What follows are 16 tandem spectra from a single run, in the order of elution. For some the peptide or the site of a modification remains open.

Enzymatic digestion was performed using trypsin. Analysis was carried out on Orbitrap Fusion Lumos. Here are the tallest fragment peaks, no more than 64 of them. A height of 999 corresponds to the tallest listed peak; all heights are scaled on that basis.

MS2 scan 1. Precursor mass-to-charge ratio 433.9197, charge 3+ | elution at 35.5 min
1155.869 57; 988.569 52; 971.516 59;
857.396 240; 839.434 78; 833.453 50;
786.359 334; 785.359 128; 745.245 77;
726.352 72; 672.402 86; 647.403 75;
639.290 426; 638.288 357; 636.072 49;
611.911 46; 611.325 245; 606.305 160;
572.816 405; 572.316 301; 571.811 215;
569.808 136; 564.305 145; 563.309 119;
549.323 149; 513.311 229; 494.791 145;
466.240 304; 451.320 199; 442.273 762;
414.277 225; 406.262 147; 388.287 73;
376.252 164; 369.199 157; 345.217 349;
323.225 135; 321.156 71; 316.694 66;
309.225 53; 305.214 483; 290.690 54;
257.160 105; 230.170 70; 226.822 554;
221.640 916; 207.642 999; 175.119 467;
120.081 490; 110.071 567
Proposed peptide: [+304.2071]-RLDIEGHR 90%
Bonds covered: 6 of 7
Annotation: [(110.071, "H immonium"), (175.119, "y1"), (305.214, "cleaved tag"), (345.217, "b3++"), (369.199, "y3"), (494.791, "b6++"), (611.325, "y5"), (672.402, "b3-NH3"), (726.352, "y6"), (839.434, "y7"), (988.569, "b6")]

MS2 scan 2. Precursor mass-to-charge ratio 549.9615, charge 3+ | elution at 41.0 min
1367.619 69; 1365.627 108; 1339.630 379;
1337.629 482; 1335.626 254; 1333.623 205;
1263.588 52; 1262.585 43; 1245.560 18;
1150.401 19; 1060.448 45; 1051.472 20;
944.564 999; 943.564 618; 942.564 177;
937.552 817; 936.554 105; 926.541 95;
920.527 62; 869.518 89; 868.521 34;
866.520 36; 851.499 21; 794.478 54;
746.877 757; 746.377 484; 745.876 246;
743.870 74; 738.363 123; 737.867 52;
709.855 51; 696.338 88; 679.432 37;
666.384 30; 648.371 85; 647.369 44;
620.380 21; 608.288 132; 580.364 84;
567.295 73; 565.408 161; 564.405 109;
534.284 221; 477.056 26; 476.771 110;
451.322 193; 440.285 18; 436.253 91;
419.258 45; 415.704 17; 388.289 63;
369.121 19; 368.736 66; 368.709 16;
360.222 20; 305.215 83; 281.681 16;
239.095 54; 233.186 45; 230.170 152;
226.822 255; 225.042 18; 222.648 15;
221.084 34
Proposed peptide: [+304.2071]-MMESEREK[+304.2071] 90%
Bonds covered: 6 of 7
Annotation: [(281.681, "y2-H2O++"), (305.215, "cleaved tag"), (360.222, "y3-NH3++"), (368.736, "y3++"), (436.253, "b1"), (451.322, "y1"), (476.771, "y5++"), (567.295, "b2"), (580.364, "y2"), (696.338, "b3"), (1051.472, "b6-NH3")]

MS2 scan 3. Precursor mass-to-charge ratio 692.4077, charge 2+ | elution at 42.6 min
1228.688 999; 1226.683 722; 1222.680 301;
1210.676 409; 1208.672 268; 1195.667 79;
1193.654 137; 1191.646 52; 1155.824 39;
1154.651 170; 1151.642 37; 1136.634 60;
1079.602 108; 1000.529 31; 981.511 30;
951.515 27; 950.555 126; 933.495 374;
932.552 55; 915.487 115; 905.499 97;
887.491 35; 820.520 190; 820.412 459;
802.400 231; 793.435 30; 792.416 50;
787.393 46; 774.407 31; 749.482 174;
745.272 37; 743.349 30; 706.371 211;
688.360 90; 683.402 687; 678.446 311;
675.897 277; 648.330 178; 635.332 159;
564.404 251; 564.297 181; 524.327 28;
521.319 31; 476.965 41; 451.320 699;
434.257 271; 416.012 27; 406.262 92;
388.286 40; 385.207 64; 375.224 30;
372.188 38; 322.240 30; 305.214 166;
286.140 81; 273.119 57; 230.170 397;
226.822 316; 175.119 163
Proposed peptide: no reliable match

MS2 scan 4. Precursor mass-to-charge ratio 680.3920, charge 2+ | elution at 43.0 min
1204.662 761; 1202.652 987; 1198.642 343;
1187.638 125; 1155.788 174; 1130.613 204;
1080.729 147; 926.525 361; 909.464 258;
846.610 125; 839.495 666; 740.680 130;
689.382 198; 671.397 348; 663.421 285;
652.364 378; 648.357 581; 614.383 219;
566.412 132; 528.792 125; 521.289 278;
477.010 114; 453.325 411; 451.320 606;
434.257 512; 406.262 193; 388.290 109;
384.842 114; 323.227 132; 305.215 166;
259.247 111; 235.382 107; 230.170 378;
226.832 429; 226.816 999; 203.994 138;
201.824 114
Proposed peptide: [+304.2071]-ESPAGYK[+304.2071] 75%
Annotation: [(305.215, "cleaved tag"), (406.262, "a1"), (434.257, "b1"), (451.320, "y1"), (521.289, "b2"), (614.383, "y2"), (689.382, "b4"), (839.495, "y5"), (909.464, "b6"), (926.525, "y6")]

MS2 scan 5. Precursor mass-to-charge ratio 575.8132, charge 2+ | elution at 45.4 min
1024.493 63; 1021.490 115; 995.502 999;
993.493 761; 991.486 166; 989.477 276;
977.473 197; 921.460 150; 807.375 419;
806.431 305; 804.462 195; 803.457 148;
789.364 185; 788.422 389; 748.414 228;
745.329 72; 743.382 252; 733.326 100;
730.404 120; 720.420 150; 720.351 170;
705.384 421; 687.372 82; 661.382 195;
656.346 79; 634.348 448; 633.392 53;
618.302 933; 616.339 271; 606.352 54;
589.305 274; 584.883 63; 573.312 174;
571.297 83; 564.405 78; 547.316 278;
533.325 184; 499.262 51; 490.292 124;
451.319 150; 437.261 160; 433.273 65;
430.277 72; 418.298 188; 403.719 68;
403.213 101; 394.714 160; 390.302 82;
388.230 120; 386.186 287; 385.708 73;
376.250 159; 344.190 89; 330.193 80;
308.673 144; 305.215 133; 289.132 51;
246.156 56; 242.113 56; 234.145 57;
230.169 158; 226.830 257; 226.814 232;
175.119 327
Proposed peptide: [+304.2071]-IDGASPMR 70%
Annotation: [(175.119, "y1"), (289.132, "y2-NH3"), (305.215, "cleaved tag"), (386.186, "y3-NH3"), (390.302, "a1"), (403.213, "y3"), (418.298, "b1"), (533.325, "b2"), (618.302, "y6"), (633.392, "a4"), (661.382, "b4"), (720.420, "a5"), (730.404, "b5-H2O"), (733.326, "y7"), (748.414, "b5")]
Looks chimeric with: [+304.2071]-AGGGSATLSM[+15.9949]GQAAAR, 3+, precursor 575.97. Ions: y2 246.156, y4 388.230, b2 433.273, b3 490.292, b4 547.316, y6 573.312, b5 634.348, b6 705.384, b7 806.431, y8 807.375

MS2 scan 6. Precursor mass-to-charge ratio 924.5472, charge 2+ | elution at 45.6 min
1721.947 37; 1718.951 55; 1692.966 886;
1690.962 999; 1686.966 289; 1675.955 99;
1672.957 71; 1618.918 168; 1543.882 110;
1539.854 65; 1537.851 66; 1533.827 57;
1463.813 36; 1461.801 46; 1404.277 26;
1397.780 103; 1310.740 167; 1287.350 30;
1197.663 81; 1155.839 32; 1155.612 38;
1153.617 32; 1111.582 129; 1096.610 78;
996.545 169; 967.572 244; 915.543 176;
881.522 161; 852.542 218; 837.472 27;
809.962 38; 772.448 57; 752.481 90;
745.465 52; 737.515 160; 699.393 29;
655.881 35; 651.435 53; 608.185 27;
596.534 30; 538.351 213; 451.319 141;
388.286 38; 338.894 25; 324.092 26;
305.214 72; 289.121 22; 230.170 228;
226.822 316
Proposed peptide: [+304.2071]-K[+304.2071]DDETLSK[+304.2071] 99%
Bonds covered: 7 of 7
Annotation: [(305.214, "cleaved tag"), (451.319, "y1"), (538.351, "y2"), (651.435, "y3"), (655.881, "b6++"), (699.393, "b7++"), (737.515, "b1"), (752.481, "y4"), (852.542, "b2"), (881.522, "y5"), (915.543, "precursor-H2O++"), (967.572, "b3"), (996.545, "y6"), (1096.610, "b4"), (1111.582, "y7"), (1197.663, "b5"), (1310.740, "b6"), (1397.780, "b7")]

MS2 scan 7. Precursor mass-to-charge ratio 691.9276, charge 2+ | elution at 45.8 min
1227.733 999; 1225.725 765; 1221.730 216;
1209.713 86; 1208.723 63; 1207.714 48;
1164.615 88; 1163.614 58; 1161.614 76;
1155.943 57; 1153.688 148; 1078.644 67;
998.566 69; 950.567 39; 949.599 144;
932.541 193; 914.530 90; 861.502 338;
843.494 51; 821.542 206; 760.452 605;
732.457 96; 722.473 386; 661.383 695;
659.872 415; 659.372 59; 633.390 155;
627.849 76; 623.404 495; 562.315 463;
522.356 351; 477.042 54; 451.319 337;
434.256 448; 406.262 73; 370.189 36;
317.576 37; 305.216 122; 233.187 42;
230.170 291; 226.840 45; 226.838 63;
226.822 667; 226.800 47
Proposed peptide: [+304.2071]-EQVVTAK[+304.2071] 95%
Bonds covered: 6 of 6
Annotation: [(305.216, "cleaved tag"), (406.262, "a1"), (434.256, "b1"), (451.319, "y1"), (522.356, "y2"), (562.315, "b2"), (623.404, "y3"), (633.390, "a3"), (661.383, "b3"), (722.473, "y4"), (732.457, "a4"), (760.452, "b4"), (821.542, "y5"), (843.494, "b5-H2O"), (861.502, "b5"), (914.530, "b6-H2O"), (932.541, "b6"), (949.599, "y6")]

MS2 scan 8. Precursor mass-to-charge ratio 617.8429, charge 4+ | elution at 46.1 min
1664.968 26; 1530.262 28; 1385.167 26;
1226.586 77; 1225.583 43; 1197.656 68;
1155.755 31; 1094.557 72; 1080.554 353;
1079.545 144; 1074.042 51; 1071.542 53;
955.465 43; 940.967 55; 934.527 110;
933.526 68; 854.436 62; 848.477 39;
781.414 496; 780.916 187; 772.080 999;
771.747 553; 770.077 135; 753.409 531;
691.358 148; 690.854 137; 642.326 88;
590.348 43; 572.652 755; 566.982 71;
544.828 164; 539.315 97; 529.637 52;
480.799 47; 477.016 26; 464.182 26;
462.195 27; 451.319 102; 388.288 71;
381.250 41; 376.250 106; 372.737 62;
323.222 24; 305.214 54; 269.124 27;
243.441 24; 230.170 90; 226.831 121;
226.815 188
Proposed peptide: [+304.2071]-AYVDERNLDQAQPGRK[+304.2071] 95%
Bonds covered: 8 of 15
Annotation: [(305.214, "cleaved tag"), (372.737, "y4-NH3++"), (376.250, "b1"), (381.250, "y4++"), (451.319, "y1"), (480.799, "y6++"), (529.637, "y11+++"), (539.315, "b2"), (544.828, "y7++"), (572.652, "y12+++"), (690.854, "b9++"), (691.358, "b9++ isotope"), (753.409, "b4"), (854.436, "b12++")]

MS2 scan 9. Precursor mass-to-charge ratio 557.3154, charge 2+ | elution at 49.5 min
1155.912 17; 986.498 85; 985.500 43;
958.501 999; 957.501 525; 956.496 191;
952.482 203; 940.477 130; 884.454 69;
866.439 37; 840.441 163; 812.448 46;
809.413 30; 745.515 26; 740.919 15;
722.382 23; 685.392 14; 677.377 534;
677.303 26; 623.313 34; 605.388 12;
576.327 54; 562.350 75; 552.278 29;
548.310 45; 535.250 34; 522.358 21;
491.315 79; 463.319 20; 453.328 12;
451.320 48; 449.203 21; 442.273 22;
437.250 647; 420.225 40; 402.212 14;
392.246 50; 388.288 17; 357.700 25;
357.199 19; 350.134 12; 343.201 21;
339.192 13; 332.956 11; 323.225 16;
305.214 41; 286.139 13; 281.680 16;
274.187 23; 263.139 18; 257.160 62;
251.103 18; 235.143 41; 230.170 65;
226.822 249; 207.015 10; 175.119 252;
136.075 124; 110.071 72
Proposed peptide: [+304.2071]-SVADYVR 95%
Bonds covered: 6 of 6
Annotation: [(136.075, "Y immonium"), (175.119, "y1"), (235.143, "int. YV-CO"), (257.160, "y2-NH3"), (263.139, "int. YV"), (274.187, "y2"), (286.139, "int. VAD"), (305.214, "cleaved tag"), (350.134, "int. ADY"), (392.246, "b1"), (420.225, "y3-NH3"), (437.250, "y3"), (449.203, "int. VADY"), (463.319, "a2"), (491.315, "b2"), (535.250, "y4-NH3"), (548.310, "precursor-H2O++"), (552.278, "y4"), (562.350, "b3"), (623.313, "y5"), (677.377, "b4"), (722.382, "y6"), (812.448, "a5"), (840.441, "b5")]

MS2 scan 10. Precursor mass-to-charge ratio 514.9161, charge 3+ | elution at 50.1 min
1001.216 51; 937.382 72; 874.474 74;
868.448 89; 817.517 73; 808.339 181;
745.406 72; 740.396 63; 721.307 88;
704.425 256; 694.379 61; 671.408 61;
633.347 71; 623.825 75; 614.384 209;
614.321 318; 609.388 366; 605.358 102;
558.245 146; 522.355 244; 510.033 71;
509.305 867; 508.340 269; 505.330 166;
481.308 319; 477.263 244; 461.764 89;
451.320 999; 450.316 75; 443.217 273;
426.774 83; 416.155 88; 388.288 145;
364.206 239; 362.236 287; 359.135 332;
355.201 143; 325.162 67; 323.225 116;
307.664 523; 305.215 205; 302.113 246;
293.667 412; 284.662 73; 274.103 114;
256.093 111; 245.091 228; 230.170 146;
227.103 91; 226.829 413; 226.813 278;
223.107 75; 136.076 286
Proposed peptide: [+304.2071]-GFPESYDMHR 98%
Bonds covered: 7 of 9
Annotation: [(136.076, "Y immonium"), (305.215, "cleaved tag"), (362.236, "b1"), (443.217, "y3"), (481.308, "a2"), (509.305, "b2"), (558.245, "y4"), (721.307, "y5"), (808.339, "y6"), (937.382, "y7")]

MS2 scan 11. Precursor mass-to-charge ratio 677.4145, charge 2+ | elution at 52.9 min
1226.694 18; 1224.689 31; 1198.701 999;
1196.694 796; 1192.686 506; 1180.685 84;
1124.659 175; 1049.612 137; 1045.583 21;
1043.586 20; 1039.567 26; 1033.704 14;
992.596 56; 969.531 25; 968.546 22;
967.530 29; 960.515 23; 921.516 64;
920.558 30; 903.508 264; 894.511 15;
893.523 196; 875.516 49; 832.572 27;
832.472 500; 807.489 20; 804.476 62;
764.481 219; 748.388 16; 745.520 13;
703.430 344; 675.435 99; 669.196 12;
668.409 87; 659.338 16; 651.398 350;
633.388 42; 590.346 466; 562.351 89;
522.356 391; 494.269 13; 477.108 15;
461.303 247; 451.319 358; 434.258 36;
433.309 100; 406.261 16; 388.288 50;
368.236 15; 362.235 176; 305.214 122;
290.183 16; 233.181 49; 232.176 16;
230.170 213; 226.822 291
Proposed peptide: [+304.2071]-GVEIEAK[+304.2071] 90%
Bonds covered: 6 of 6
Annotation: [(305.214, "cleaved tag"), (362.235, "b1"), (433.309, "a2"), (451.319, "y1"), (461.303, "b2"), (522.356, "y2"), (562.351, "a3"), (590.346, "b3"), (633.388, "y3-H2O"), (651.398, "y3"), (668.409, "precursor-H2O++"), (675.435, "a4"), (703.430, "b4"), (764.481, "y4"), (804.476, "a5"), (832.472, "b5"), (875.516, "y5-H2O"), (893.523, "y5"), (903.508, "b6"), (992.596, "y6")]

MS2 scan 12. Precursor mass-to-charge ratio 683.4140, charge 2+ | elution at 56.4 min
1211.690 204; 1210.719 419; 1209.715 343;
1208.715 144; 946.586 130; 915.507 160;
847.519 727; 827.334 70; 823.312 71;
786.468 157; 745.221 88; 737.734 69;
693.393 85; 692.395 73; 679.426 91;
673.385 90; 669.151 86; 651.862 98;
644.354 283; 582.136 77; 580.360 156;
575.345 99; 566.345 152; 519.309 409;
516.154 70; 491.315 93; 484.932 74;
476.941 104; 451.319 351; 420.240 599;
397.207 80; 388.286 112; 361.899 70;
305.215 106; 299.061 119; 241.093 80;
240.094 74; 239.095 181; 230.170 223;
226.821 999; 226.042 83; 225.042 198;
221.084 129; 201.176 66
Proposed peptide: [+304.2071]-DVPGIEK[+304.2071] 75%
Annotation: [(305.215, "cleaved tag"), (397.207, "int. PGIE"), (420.240, "b1"), (451.319, "y1"), (491.315, "a2"), (519.309, "b2"), (580.360, "y2"), (673.385, "b4"), (786.468, "b5"), (847.519, "y5"), (915.507, "b6"), (946.586, "y6")]

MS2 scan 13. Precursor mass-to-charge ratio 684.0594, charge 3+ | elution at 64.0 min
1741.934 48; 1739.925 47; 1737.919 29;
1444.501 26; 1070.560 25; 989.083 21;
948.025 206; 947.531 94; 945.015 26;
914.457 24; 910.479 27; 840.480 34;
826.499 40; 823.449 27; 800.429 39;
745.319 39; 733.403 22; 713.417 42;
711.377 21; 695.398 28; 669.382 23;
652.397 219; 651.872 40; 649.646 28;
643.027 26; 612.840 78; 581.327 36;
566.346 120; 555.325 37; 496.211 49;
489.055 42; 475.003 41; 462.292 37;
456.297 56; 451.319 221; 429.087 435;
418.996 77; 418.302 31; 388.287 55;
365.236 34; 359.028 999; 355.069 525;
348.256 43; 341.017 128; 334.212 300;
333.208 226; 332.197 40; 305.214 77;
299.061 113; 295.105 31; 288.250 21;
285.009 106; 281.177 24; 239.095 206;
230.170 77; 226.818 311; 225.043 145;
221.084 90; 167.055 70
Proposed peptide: [+304.2071]-AK[+304.2071]DADDLFDK[+304.2071] 90%
Bonds covered: 6 of 9
Annotation: [(305.214, "cleaved tag"), (348.256, "a1"), (451.319, "y1"), (462.292, "b3++"), (555.325, "b5++"), (566.346, "y2"), (612.840, "b6++"), (669.382, "b7++"), (695.398, "y3-H2O"), (713.417, "y3"), (800.429, "b9++"), (826.499, "y4")]

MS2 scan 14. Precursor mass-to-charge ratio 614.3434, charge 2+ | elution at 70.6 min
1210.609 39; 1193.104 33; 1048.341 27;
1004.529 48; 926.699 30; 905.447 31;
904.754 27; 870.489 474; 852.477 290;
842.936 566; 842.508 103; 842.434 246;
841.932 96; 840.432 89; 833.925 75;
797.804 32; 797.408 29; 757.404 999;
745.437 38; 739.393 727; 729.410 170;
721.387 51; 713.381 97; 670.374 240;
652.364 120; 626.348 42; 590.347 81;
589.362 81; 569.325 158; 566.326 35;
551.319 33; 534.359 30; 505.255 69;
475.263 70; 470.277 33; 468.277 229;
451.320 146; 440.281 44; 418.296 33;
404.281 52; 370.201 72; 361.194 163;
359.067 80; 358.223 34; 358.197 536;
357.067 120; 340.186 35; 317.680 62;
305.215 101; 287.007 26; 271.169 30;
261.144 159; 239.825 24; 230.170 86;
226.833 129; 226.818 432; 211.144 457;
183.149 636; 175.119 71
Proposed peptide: [+304.2071]-YTTSLPIE 90%
Bonds covered: 6 of 7
Annotation: [(183.149, "int. LP-CO"), (211.144, "int. LP"), (261.144, "y2"), (305.215, "cleaved tag"), (340.186, "y3-H2O"), (358.197, "y3"), (440.281, "a1"), (468.277, "b1"), (551.319, "b2-H2O"), (569.325, "b2"), (652.364, "b3-H2O"), (670.374, "b3"), (729.410, "a4"), (739.393, "b4-H2O"), (757.404, "b4"), (852.477, "b5-H2O"), (870.489, "b5")]

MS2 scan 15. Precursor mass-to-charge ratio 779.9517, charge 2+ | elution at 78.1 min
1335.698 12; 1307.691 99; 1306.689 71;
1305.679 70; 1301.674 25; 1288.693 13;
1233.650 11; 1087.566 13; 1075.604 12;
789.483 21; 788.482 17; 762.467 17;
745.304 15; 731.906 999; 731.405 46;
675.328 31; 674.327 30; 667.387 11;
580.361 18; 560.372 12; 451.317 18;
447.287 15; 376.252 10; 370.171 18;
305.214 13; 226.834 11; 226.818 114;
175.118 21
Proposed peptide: [+304.2071]-AAIDLASGQPRR 80%
Annotation: [(175.118, "y1"), (305.214, "cleaved tag"), (376.252, "b1"), (447.287, "b2"), (560.372, "b3"), (788.482, "b5")]

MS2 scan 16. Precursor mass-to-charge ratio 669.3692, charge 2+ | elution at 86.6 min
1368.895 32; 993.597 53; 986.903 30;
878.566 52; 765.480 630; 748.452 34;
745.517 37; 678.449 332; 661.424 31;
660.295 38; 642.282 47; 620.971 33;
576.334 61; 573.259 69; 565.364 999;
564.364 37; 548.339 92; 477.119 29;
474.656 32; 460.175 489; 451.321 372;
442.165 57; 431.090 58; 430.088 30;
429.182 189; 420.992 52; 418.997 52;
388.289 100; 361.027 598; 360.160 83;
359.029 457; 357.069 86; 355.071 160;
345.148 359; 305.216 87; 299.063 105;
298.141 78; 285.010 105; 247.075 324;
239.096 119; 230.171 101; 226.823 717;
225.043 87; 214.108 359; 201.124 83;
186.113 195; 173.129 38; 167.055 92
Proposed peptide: [+42.0106]-M[+15.9949]RWQLNK[+304.2071] 50%
Annotation: [(305.216, "cleaved tag"), (451.321, "y1"), (548.339, "y2-NH3"), (565.364, "y2"), (642.282, "b4-H2O"), (660.295, "b4"), (661.424, "y3-NH3"), (678.449, "y3")]